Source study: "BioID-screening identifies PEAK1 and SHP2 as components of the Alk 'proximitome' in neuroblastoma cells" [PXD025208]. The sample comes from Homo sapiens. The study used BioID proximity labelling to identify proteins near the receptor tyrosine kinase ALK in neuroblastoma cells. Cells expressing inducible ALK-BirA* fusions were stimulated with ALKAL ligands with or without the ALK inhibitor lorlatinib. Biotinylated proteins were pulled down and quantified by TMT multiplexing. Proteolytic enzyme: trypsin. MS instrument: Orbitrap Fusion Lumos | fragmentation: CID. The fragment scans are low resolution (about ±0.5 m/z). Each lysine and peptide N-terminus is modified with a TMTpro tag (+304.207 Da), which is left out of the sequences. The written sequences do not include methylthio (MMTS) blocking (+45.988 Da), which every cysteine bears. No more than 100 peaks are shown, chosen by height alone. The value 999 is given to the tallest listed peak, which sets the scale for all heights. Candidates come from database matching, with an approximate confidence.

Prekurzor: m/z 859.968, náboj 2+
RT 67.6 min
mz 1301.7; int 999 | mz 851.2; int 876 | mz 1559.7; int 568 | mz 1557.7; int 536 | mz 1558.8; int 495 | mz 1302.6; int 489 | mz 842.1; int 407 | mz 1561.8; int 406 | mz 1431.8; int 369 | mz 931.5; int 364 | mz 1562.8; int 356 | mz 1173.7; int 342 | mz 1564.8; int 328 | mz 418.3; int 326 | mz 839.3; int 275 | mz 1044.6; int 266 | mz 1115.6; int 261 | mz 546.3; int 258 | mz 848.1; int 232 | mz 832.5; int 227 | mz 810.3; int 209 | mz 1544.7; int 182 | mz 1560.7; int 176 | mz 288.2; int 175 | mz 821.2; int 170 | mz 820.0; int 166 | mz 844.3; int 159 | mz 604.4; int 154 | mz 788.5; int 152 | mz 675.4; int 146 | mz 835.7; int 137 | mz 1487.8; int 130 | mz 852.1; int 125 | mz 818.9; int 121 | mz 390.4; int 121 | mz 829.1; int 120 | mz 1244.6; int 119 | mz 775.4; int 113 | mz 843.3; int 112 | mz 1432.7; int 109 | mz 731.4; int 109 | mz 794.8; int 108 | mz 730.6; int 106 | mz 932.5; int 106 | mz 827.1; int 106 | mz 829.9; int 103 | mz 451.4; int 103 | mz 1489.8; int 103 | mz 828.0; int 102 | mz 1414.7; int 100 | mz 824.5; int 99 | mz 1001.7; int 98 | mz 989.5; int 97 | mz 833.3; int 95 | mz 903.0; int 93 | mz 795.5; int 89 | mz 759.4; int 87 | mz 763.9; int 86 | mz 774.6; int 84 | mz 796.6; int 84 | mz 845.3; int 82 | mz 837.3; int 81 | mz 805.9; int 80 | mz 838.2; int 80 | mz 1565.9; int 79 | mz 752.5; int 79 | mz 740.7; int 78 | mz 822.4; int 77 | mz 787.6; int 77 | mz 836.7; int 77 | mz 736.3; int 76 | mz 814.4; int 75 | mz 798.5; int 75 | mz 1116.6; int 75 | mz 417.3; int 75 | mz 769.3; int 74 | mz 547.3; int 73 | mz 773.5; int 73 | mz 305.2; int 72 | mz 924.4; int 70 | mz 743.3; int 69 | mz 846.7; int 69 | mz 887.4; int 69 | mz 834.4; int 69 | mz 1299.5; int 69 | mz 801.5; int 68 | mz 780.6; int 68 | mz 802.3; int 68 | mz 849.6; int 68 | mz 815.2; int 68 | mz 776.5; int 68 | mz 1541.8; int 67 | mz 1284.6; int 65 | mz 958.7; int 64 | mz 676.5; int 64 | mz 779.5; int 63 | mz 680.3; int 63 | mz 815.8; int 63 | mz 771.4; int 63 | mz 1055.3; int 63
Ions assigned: 288.2 = y2, 390.4 = a1, 417.3 = y3, 418.3 = b1, 546.3 = y4, 547.3 = y4 M+1, 604.4 = b3, 675.4 = y5, 676.5 = y5 M+1, 771.4 = y6-NH3, 788.5 = y6, 814.4 = b5-H2O, 832.5 = b5, 833.3 = b5 M+1, 851.2 = precursor-H2O++, 887.4 = y7, 931.5 = b6, 932.5 = b6 M+1, 1001.7 = y8, 1044.6 = b7, 1115.6 = y9, 1116.6 = y9 M+1, 1173.7 = b8, 1244.6 = y10, 1301.7 = y11, 1414.7 = b10-NH3, 1431.8 = b10, 1432.7 = b10 M+1, 1544.7 = b11
Likeliest peptide: IGENNVIEEEIR
Probability: 0.99
Mods: only the fixed ones | Calculated mass: 1717.9171 Da | Share of listed intensity explained: 39% | Backbone bonds with an ion: 11 of 11 | From protein: ALK tyrosine kinase receptor (ALK, Q9UM73) | Position in protein: 795-806 | Organism: Homo sapiens | Order not fixed by the main ion series: none